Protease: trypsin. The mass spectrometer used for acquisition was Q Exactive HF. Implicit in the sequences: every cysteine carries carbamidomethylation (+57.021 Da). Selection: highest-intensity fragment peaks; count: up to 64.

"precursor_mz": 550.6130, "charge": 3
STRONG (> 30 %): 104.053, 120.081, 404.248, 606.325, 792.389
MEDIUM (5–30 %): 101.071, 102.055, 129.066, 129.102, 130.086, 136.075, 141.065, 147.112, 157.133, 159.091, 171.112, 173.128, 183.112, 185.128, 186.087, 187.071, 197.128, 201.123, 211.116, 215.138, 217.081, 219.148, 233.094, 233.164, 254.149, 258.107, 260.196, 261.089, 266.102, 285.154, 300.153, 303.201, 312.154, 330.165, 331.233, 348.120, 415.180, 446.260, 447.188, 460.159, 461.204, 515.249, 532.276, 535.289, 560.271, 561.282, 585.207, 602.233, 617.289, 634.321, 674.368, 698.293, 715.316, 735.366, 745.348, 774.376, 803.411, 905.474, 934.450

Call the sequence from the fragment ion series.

In neutral form, the 3+ precursor at m/z 550.6130 has a mass of 1648.817 Da.

y ladder, starting at 19.018 for water plus a proton, read from the C-terminus:
y1 147.112: +128.094 = K
y ion 303.201: +156.089 = perhaps R, or G + V (order unknown)
y ion 404.248: +101.047 = T
y ion 535.289: +131.041 = M
y ion 606.325: +71.036 = A
y ion 735.366: +129.041 = E
y ion 792.389: +57.023 = G
y ion 905.474: +113.085 = L/I
From the end of the y ladder to the whole peptide (MH+): 744.35 = a gap, not read here

b series, read from the N-terminus, beginning at a proton (1.007):
b2 201.123: +200.116 = perhaps L/I + S, or T + V (order unknown)
b3 330.165: +129.042 = E
b4 461.204: +131.039 = M
b5 560.271: +99.067 = V
b6 617.289: +57.018 = G
b7 745.348: +128.059 = Q

These steps get as far as (200.116 Da)EMVGQLGEAMT(156.089 Da)K, leaving the gaps open. Any L could be I.

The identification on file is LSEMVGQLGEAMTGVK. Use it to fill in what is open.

LS accounts for the 200.116 gap (calc. 200.116).
GV accounts for the 156.089 gap (calc. 156.090).
The whole peptide comes to 1648.816 Da, against 1648.817 measured.

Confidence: very high
Peak identities: y8 at 792.389; y6 at 606.325; y4 at 404.248; imm M at 104.053; internal GQ at 186.087; y9 at 905.474; y1 at 147.112; y1-H2O at 129.102; y7 at 735.366; b2 at 201.123; y5 at 535.289; b3 at 330.165; internal GE at 187.071; imm E at 102.055; y3 at 303.201; b4 at 461.204; b3-H2O at 312.154; b5 at 560.271; internal SE at 217.081; a2 at 173.128; imm Q at 101.071; internal SEM at 348.120; y1-NH3 at 130.086; internal EM at 261.089; b7 at 745.348; internal SEMV at 447.188; internal GEA at 258.107; internal MT at 233.094; a5 at 532.276; internal LG at 171.112; b2-H2O at 183.112; y8-H2O at 774.376; b6 at 617.289; internal VGQ at 285.154; internal LGE at 300.153
Probably mixed in: CGNQAAIMELDDALK, 3+, precursor 550.26. Ions: y2 at 260.196; y3 at 331.233; y4 at 446.260; b4 at 460.159; y5 at 561.282; b6 at 602.233; y6 at 674.368; b7 at 715.316; y7 at 803.411; y8 at 934.450